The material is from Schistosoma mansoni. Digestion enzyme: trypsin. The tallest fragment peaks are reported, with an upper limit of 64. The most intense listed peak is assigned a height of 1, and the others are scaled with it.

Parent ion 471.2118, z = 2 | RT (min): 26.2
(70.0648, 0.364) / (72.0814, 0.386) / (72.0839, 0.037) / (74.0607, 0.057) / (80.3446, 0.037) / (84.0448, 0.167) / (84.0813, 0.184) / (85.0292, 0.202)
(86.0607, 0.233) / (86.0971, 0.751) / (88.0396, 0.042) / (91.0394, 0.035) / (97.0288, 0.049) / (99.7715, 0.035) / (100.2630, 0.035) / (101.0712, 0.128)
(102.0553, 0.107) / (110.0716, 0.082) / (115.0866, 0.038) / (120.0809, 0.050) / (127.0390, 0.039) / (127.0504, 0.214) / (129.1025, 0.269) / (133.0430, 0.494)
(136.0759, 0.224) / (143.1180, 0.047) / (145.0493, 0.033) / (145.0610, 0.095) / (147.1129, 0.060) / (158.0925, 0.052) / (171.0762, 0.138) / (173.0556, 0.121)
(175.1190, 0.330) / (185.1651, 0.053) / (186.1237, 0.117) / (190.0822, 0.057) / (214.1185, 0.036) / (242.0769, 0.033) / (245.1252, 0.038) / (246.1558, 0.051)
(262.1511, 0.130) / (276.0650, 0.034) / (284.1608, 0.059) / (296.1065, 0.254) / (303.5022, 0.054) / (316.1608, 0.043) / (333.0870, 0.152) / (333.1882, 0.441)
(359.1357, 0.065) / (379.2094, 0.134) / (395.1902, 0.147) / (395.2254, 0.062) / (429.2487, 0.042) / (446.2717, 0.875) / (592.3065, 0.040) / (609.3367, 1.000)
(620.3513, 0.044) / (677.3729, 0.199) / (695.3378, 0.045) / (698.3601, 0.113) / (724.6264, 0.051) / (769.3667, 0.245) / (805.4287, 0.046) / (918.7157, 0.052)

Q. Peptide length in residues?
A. 8 residues.

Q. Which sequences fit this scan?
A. GDC[Carbamidomethyl]YLASR
ID confidence: confident

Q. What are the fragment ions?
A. 609.34 (y5), 446.27 (y4), 86.10 (immonium L/I), 133.04 (immonium C(cam)), 333.19 (y3), 175.12 (y1), 769.37 (y6), 136.08 (immonium Y), 333.09 (b3), 262.15 (y2), 173.06 (b2), 145.06 (a2), 158.09 (y1-NH3), 316.16 (y3-NH3), 429.25 (y4-NH3), 88.04 (immonium D), 592.31 (y5-NH3), 245.13 (y2-NH3), 276.07 (int. DC[Carbamidomethyl])

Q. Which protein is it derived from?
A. Signal recognition particle subunit SRP72 (SRP72, P49965), residues 185 to 192 (other genes whose proteins hold it: 1).

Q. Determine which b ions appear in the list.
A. b2 and b3.